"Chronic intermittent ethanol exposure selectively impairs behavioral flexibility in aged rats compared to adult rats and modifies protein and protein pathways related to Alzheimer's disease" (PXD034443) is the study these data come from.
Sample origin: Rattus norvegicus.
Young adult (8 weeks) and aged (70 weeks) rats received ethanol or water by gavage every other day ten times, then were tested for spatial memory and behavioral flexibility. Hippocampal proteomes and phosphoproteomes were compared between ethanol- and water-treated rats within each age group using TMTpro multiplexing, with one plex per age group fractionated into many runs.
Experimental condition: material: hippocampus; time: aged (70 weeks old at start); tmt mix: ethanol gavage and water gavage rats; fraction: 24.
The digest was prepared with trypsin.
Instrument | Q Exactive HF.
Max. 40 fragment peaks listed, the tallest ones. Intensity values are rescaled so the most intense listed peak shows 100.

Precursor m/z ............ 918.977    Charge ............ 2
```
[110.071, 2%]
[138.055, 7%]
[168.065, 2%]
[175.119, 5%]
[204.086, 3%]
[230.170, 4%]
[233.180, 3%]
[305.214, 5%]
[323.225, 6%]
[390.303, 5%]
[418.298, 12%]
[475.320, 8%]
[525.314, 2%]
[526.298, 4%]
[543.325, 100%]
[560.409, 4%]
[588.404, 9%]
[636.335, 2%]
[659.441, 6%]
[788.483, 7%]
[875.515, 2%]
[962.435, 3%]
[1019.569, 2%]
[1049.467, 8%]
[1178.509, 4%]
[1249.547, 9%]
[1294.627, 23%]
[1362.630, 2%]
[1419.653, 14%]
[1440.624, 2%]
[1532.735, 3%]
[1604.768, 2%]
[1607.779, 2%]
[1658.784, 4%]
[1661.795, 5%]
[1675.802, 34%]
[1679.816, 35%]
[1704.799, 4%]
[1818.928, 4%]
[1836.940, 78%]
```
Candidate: [+304.2071]-LGIAESGSC[+57.0215]DPLGTR - very strong
PTMs: a TMTpro tag on the N-terminus and carbamidomethylation on C9
Elemental formula: C70[13C]7H130N20[15N]2O27S
Intensity explained: 72%
Bonds covered: 9 of 14
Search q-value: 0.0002
Source protein: Shisa family member 9 (Shisa9, A0A8I6ACW8)
Location: 430-444
Order not fixed by the main ion series: G7-S8, C9-D10, P11-T14
Peak labels:
y1+ 175.119
tag ion 305.214
a1+ 390.303
b1+ 418.298
b2+ 475.320
y5-H2O+ 525.314
y5-NH3+ 526.298
y5+ 543.325
a3+ 560.409
b3+ 588.404
b4+ 659.441
b5+ 788.483
b6+ 875.515
y9+ 962.435
b8+ 1019.569
y10+ 1049.467
y11+ 1178.509
y12+ 1249.547
b10+ 1294.627
y13+ 1362.630
y14+ 1419.653
parent+ 1836.940